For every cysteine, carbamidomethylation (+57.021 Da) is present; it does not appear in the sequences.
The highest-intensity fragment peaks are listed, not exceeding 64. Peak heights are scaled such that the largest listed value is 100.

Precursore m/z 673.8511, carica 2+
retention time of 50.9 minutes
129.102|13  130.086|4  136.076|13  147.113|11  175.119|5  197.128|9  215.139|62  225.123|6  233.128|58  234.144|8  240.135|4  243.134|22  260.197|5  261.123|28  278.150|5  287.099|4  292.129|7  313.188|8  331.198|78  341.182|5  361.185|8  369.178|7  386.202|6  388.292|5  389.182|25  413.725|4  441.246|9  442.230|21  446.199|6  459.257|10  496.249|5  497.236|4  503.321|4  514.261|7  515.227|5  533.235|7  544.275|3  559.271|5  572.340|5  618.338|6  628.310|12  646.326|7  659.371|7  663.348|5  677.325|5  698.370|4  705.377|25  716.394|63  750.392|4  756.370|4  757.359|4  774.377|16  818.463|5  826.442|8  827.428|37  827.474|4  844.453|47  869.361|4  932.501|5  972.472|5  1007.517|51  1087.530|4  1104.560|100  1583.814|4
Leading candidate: LEPYQGSIQPSK
Est. probability: 99%
PTMs: none
Elemental formula: C60H95N15O20
Monoisotopic mass: 1345.6878 Da
Error: -0.1 ppm
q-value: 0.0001
Neutral mass: 1345.688 Da
Order not shown by the fragments: L1-E2
Peaks accounted for:
ion	m/z
y_1-H2O	129.102
y_1-NH3	130.086
imm(Y)	136.076
y_1	147.113
a_2	215.139
b_2-H2O	225.123
PY-CO internal	233.128
y_2	234.144
b_2	243.134
PY internal	261.123
YQ internal	292.129
y_3-H2O	313.188
y_3	331.198
QGSI internal	386.202
PYQ internal	389.182
y_8-H2O(2+)	413.725
y_4-H2O	441.246
y_4-NH3	442.230
y_4	459.257
PYQGS internal	533.235
y_10-NH3(2+)	544.275
y_5	572.340
y_6	659.371
y_7	716.394
b_7-H2O	757.359
y_8-H2O	826.442
y_8-NH3	827.428
y_8	844.453
y_9	1007.517
y_10	1104.560
Likely co-fragmented peptide: ELGDNISDDKLK (2+), giving y_2 260.197, y_3 388.292, y_4 503.321, y_6 705.377, y_7 818.463, y_8 932.501

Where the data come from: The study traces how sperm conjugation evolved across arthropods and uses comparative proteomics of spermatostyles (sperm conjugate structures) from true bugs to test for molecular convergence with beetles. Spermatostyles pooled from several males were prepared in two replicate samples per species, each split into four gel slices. The protein sample was treated with trypsin for digestion. MS instrument: Orbitrap Fusion Lumos.